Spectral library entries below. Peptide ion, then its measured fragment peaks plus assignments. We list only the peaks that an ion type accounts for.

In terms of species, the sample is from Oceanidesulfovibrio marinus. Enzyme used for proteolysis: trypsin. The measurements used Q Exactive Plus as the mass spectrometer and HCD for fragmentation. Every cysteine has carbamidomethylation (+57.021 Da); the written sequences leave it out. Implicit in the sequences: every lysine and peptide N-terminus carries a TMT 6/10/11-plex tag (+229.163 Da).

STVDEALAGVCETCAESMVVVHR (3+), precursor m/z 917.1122
102.06/3 <imm E>
110.07/5 <imm H>
133.04/28 <imm C(cam)>
157.10/3 <int(GV)>
175.12/46 <y1>
185.13/4 <int(AL)>
201.09/3 <int(EA)>
230.17/15 <whole tag>
232.07/4 <int(CA)>
242.15/6 <int(LAG)>
245.08/4 <int(DE)>
260.11/5 <int(VC)>
262.09/11 <int(TC)>
290.08/25 <int(CE)>
312.18/51 <y2>
317.13/6 <int(GVC)>
317.20/3 <b1>
333.12/3 <int(TCA)>
361.12/5 <int(CAE)>
373.12/16 <int(CET-H2O)>
391.13/18 <int(CET)>
394.22/3 <y3-NH3>
411.25/50 <y3>
414.23/3 <y7++>
418.25/4 <b2>
446.17/3 <int(GVCE)>
462.17/4 <int(ETCA)>
510.31/38 <y4>
517.32/11 <b3>
594.29/6 <y10++>
609.38/21 <y5>
632.34/23 <b4>
644.81/5 <y11++>
709.33/3 <y12++>
740.42/17 <y6>
761.39/29 <b5>
789.35/10 <y13++>
814.41/4 <b6-H2O>
827.46/40 <y7>
832.42/100 <b6>
902.91/3 <y16++>
903.41/3 <y16++ iso1>
911.44/4 <parent-NH3+++>
927.50/4 <b7-H2O>
945.51/55 <b7>
956.50/32 <y8>
1016.55/52 <b8>
1027.54/30 <y9>
1073.57/58 <b9>
1144.64/6 <a10>
1172.64/44 <b10>
1187.56/31 <y10>
1288.61/29 <y11>
1332.67/5 <b11>
1399.64/3 <y12-H2O>
1417.65/17 <y12>
1461.71/6 <b12>
1559.67/3 <y13-H2O>
1562.74/3 <b13>
1577.69/26 <y13>
1676.76/3 <y14>
1733.77/5 <y15>
Match confidence: confident

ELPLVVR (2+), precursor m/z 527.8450
112.09/5 <imm R-NH3>
157.11/2 <y1-H2O>
158.09/13 <y1-NH3>
171.15/3 <int(VV-CO)>
175.12/100 <y1>
183.15/4 <int(LP-CO)>
199.14/3 <int(VV)>
211.14/6 <int(LP)>
230.17/33 <whole tag>
257.16/21 <y2-NH3>
274.19/4 <y2>
310.21/4 <int(PLV)>
331.22/9 <a1>
356.23/4 <y3-NH3>
359.21/29 <b1>
373.25/1 <y3>
409.28/1 <int(PLVV)>
444.30/7 <a2>
472.30/34 <b2>
518.84/5 <parent-H2O++>
566.37/3 <y5-NH3>
569.35/4 <b3>
583.39/19 <y5>
654.44/4 <a4>
682.43/41 <b4>
696.48/17 <y6>
753.51/7 <a5>
781.50/40 <b5>
852.57/2 <a6>
880.57/10 <b6>
Match confidence: confident

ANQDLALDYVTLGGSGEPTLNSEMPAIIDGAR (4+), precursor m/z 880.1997
104.05/5 <imm M>
136.08/93 <imm Y>
141.10/6 <int(PA-CO)>
169.10/11 <int(PA)>
171.11/5 <int(LG)>
175.12/12 <y1>
181.10/9 <int(PT-H2O)>
185.13/5 <int(LA)>
187.07/5 <int(GE)>
187.14/9 <int(TL-CO)>
197.13/6 <int(TL-H2O)>
199.11/13 <int(PT)>
201.12/8 <int(VT)>
202.08/5 <int(NS)>
215.14/9 <int(TL)>
227.10/5 <int(EP)>
228.13/4 <int(LN)>
229.12/9 <int(DL)>
230.17/7 <whole tag>
235.14/6 <int(YV-CO)>
251.10/8 <int(DY-CO)>
263.14/7 <int(YV)>
279.10/9 <int(DY)>
284.12/4 <int(GEP)>
294.18/8 <int(PTL-H2O)>
300.16/22 <int(DLA)>
303.18/49 <y3>
312.19/5 <int(PTL)>
313.11/5 <int(NSE-H2O)>
331.13/6 <int(NSE)>
346.18/28 <int(YVT-H2O)>
364.19/7 <int(YVT)>
392.18/4 <int(LDY)>
406.73/16 <y8++>
418.20/16 <y4>
426.23/14 <int(PTLN)>
472.26/4 <y9++>
513.27/5 <int(PTLNS)>
531.29/28 <y5>
642.31/8 <int(PTLNSE)>
644.37/12 <y6>
658.34/21 <b4>
715.41/10 <y7>
771.42/29 <b5>
784.40/7 <y15-NH3++>
792.91/22 <y15++>
812.46/100 <y8>
842.46/49 <b6>
943.51/28 <y9>
955.54/25 <b7>
1070.57/66 <b8>
1159.58/15 <y11>
1233.63/19 <b9>
1256.59/4 <y12-NH3>
1273.62/22 <y12>
1332.70/8 <b10>
1386.71/6 <y13>
1415.75/7 <b11-H2O>
1584.81/9 <y15>
Match confidence: confident